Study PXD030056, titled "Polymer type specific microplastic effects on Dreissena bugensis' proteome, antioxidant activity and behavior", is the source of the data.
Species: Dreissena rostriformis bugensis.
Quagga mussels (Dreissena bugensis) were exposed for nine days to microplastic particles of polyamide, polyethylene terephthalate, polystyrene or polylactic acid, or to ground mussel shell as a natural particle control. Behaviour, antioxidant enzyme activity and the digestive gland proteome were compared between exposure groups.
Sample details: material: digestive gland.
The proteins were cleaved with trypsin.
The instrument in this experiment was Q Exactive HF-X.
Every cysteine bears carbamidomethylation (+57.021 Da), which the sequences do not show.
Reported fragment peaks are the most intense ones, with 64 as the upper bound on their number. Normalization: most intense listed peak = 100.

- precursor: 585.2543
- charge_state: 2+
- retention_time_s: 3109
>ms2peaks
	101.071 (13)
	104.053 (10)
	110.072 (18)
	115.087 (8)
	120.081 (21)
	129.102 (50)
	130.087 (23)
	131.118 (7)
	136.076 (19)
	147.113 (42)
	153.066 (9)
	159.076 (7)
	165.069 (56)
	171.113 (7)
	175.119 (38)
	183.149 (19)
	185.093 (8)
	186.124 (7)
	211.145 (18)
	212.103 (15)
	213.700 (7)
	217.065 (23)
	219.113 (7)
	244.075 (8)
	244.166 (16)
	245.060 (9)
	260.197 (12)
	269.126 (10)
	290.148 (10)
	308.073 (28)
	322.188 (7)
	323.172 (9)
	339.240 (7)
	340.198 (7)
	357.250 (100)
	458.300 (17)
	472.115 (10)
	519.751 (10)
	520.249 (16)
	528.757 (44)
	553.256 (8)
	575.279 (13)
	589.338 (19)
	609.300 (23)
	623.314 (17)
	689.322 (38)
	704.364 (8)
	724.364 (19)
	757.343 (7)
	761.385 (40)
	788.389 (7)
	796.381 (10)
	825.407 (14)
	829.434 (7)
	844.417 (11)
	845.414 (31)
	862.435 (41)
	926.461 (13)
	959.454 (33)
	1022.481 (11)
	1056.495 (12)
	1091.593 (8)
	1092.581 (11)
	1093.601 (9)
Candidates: none found